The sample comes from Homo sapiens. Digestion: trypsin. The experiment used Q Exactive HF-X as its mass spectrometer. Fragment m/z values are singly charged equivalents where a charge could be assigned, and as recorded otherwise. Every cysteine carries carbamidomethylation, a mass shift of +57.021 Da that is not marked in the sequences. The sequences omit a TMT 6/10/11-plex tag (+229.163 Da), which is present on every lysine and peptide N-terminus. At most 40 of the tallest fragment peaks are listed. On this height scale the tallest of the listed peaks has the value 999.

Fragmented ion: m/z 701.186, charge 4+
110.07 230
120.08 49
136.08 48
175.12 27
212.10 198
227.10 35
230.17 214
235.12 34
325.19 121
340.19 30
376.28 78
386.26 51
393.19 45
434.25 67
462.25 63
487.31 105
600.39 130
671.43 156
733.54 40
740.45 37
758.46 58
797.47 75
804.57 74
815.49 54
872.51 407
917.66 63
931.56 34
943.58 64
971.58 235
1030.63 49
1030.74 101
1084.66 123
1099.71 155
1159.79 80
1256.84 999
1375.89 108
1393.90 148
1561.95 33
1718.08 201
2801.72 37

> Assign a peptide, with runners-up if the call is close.
GVTIASGGVLPNIHPELLAKK, 0.99

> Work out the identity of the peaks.
y1	376.28
y2	733.54
y3	804.57
y4	917.66
y5	1030.74
y6	1159.79
y7	1256.84
y8	1393.90
y11	1718.08
b2	386.26
b3	487.31
b4	600.39
b5	671.43
b6	758.46
b7	815.49
b8	872.51
b9	971.58
b10	1084.66
y8-H2O	1375.89
b6-H2O	740.45
b7-H2O	797.47
a9	943.58
precursor	2801.72
int PN	212.10
int PE	227.10
int HP	235.12
int LPN	325.19
int PEL	340.19
int PNIH	462.25
immonium H	110.07
intact tag	230.17

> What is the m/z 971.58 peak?
Identity of m/z 971.58: b9 - the first 9 residues (GVTIASGGV), charge 1+.

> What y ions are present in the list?
y1, y2, y3, y4, y5, y6, y7, y8 and y11.